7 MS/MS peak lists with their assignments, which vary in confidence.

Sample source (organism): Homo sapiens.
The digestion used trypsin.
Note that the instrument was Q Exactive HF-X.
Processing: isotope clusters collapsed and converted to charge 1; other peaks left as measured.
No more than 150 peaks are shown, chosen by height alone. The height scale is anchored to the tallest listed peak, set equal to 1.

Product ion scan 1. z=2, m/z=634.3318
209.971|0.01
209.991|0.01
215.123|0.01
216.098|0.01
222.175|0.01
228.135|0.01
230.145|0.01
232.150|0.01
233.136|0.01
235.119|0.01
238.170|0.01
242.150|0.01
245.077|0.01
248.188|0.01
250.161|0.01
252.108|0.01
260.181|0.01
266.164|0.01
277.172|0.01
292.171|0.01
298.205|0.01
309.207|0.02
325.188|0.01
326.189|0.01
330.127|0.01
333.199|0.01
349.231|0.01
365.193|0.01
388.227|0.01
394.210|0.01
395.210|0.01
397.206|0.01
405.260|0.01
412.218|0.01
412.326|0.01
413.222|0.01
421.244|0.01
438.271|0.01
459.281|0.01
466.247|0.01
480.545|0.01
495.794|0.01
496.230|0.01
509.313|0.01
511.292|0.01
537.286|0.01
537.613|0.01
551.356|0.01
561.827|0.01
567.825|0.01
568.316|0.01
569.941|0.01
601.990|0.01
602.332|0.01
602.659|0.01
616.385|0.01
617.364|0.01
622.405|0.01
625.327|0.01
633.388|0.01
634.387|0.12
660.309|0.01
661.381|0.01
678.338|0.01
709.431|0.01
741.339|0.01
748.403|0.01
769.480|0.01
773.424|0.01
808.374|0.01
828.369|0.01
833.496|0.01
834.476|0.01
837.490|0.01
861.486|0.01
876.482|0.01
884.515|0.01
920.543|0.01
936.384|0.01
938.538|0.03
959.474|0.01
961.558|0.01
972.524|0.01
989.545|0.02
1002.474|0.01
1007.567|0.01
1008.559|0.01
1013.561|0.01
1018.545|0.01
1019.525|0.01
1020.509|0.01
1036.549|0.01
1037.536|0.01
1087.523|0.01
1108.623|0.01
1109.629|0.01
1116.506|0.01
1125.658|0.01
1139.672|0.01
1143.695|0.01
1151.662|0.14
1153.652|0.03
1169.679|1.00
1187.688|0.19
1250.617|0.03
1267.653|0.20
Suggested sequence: R[+6.0201]S[+79.9663]TQSLSLQR[+6.0201] (90%)
Peak annotations:
* 509.31 = y4
* 622.41 = y5
* 709.43 = y6
* 837.49 = y7
* 938.54 = y8
* 330.13 = b2
* 959.47 = b8
* 1087.52 = b9
* 292.17 = y2-NH3
* 405.26 = y3-NH3
* 920.54 = y8-H2O
* 1007.57 = y9-H3PO4
* 232.15 = b2-H3PO4
* 333.20 = b3-H3PO4
* 661.38 = b6-H3PO4
* 741.34 = b6-H2O
* 748.40 = b7-H3PO4
* 828.37 = b7-H2O
* 861.49 = b8-H3PO4
* 989.55 = b9-H3PO4
* 625.33 = precursor-H2O²⁺
* 1267.65 = precursor

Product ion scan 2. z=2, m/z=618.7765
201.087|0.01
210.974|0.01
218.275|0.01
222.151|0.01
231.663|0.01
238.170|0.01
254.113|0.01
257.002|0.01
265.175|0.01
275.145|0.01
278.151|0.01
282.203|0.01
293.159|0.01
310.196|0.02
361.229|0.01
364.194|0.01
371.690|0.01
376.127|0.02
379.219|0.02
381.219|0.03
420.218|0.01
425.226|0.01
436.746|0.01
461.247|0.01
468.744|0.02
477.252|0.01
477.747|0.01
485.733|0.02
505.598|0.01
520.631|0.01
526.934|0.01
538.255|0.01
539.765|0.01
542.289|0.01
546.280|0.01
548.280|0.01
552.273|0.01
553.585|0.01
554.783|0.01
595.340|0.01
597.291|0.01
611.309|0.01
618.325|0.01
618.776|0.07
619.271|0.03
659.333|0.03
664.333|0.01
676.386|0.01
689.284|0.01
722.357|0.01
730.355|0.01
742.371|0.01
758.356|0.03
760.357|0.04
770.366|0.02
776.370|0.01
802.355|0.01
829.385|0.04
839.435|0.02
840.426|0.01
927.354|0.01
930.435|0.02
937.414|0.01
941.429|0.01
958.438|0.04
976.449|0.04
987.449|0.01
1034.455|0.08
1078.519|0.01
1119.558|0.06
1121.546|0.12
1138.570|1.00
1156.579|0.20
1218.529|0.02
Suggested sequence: R[+6.0201]FS[+79.9663]YSEAER[+6.0201] (90%)
Peak annotations:
* 381.22 = y3
* 597.29 = y5
* 760.36 = y6
* 310.20 = b2
* 927.35 = b7
* 293.16 = y2-NH3
* 364.19 = y3-NH3
* 976.45 = y8-H3PO4
* 379.22 = b3-H3PO4
* 542.29 = b4-H3PO4
* 758.36 = b6-H3PO4
* 829.39 = b7-H3PO4
* 958.44 = b8-H3PO4
* 282.20 = a2
* 618.78 = precursor²⁺

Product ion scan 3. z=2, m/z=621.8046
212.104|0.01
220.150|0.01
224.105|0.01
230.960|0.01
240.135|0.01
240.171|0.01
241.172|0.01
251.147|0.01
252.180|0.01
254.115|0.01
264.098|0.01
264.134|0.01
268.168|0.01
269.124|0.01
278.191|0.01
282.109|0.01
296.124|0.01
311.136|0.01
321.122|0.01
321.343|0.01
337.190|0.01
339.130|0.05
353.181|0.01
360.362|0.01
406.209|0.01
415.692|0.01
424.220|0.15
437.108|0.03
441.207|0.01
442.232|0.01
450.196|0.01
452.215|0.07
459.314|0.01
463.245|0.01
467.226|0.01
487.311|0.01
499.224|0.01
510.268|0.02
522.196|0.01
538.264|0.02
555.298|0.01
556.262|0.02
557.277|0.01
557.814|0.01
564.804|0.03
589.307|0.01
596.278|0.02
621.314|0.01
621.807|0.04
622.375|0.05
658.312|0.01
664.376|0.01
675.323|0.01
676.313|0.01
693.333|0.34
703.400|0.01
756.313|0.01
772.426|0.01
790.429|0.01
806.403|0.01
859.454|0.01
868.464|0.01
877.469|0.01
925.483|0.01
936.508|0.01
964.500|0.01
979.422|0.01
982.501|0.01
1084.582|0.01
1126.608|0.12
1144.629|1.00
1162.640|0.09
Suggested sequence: R[+6.0201]GGPISFS[+79.9663]SSR[+6.0201] (35%) / R[+6.0201]GGPISFSS[+79.9663]SR[+6.0201] (30%) / R[+6.0201]GGPISFSSS[+79.9663]R[+6.0201] (15%) / R[+6.0201]GGPIS[+79.9663]FSSSR[+6.0201] (5%) / something else (15%)
Localization is not certain.
Peak annotations (first sequence):
* 268.17 = y2
* 522.20 = y4
* 756.31 = y6
* 220.15 = b2
* 487.31 = b5
* 251.15 = y2-NH3
* 337.19 = y3-H2O
* 424.22 = y4-H3PO4
* 658.31 = y6-H3PO4
* 868.46 = y8-H3PO4
* 925.48 = y9-H3PO4
* 463.25 = y9-H3PO4²⁺
* 982.50 = y10-H3PO4
* 703.40 = b7-H2O
* 790.43 = b8-H3PO4
* 877.47 = b9-H3PO4
* 964.50 = b10-H3PO4
* 459.31 = a5
* 621.81 = precursor²⁺

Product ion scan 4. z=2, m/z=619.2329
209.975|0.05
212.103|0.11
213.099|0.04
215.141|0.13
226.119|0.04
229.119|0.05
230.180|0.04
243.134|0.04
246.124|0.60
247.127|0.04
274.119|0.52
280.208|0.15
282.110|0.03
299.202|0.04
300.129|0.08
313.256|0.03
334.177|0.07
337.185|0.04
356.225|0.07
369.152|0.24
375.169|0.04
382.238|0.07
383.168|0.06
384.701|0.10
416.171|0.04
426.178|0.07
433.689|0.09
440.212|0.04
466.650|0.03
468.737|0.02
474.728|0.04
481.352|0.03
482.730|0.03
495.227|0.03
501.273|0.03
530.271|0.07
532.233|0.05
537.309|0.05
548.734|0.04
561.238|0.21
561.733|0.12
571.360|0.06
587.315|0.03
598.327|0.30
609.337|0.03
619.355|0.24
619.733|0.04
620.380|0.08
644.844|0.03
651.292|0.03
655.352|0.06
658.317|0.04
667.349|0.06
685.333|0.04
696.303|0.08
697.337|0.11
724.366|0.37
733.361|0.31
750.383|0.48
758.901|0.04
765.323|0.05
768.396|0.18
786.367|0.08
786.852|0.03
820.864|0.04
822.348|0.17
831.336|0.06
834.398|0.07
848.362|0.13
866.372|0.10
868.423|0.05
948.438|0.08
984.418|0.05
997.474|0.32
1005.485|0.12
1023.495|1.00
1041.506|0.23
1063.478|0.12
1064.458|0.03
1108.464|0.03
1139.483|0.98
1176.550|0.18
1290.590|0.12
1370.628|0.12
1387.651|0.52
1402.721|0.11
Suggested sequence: SWTS[+79.9663]PK[+4.0251]S[+79.9663]SGH (85%) / SWTS[+79.9663]PK[+4.0251]SS[+79.9663]GH (10%)
Localization is not certain.
Peak annotations (first sequence):
* 213.10 = y2
* 300.13 = y3
* 696.30 = y6
* 274.12 = b2
* 375.17 = b3
* 369.15 = y4-H3PO4
* 501.27 = y5-H3PO4
* 598.33 = y6-H3PO4
* 765.32 = y7-H3PO4
* 383.17 = y7-H3PO4²⁺
* 866.37 = y8-H3PO4
* 433.69 = y8-H3PO4²⁺
* 337.19 = b6-H3PO4²⁺
* 984.42 = b9-H3PO4
* 246.12 = a2
* 247.13 = a2+i

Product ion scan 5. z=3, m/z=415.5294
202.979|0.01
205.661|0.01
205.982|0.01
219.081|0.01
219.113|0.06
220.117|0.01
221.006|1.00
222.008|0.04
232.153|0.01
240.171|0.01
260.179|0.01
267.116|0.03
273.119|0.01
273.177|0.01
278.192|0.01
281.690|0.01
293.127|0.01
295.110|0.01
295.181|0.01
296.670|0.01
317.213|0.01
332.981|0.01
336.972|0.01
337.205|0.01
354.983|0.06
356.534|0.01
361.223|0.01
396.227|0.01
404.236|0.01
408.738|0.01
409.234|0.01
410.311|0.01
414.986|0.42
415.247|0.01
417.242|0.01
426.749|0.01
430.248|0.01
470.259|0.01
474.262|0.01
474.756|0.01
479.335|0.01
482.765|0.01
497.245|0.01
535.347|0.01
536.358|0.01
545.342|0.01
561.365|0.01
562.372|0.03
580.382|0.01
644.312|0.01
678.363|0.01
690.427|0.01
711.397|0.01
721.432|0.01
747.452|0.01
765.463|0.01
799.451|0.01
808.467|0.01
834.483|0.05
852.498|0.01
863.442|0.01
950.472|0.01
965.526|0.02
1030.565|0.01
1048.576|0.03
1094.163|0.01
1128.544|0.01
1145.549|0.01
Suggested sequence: unassigned

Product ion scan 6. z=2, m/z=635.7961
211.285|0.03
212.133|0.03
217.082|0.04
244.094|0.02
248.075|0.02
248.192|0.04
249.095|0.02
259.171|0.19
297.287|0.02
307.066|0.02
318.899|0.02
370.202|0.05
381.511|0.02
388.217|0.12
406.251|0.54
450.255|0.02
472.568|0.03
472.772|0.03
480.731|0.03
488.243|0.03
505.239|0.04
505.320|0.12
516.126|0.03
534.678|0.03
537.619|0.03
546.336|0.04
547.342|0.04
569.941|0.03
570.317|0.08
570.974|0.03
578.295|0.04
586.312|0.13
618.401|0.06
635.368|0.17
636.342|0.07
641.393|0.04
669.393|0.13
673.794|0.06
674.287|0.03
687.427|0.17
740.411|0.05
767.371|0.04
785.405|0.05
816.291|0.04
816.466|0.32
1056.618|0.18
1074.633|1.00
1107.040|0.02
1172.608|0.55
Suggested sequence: GS[+79.9663]K[+4.0251]ES[+79.9663]LVPQR[+6.0201] (99%)
Peak annotations:
* 406.25 = y3
* 505.32 = y4
* 618.40 = y5
* 785.41 = y6
* 687.43 = y6-H3PO4
* 816.47 = y7-H3PO4
* 259.17 = b3-H3PO4
* 388.22 = b4-H3PO4
* 767.37 = b7-H3PO4

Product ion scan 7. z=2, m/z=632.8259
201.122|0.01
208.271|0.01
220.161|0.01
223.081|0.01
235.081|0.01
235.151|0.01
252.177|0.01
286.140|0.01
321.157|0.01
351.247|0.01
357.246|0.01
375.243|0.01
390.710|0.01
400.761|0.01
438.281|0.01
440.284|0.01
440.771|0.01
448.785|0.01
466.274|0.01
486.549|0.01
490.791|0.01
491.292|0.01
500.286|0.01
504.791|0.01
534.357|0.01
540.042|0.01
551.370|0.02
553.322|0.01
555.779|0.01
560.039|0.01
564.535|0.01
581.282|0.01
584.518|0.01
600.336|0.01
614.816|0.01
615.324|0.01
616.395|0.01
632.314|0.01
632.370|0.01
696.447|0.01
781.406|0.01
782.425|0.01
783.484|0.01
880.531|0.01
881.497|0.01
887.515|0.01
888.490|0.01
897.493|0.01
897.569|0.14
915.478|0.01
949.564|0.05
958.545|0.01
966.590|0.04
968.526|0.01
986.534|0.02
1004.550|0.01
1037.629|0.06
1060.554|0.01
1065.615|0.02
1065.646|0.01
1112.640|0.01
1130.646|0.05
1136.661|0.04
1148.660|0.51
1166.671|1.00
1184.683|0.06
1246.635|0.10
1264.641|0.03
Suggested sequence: EAS[+79.9663]PSR[+6.0201]LSVAR[+6.0201] (90%)
Peak annotations:
* 252.18 = y2
* 351.25 = y3
* 438.28 = y4
* 551.37 = y5
* 357.25 = y6²⁺
* 400.76 = y7²⁺
* 897.57 = y8
* 235.15 = y2-NH3
* 696.45 = y6-NH3
* 783.48 = y7-NH3
* 880.53 = y8-NH3
* 440.28 = y8-H2O²⁺
* 440.77 = y8-NH3²⁺
* 966.59 = y9-H3PO4
* 1037.63 = y10-H3PO4
* 986.53 = b10-H3PO4
* 1264.64 = precursor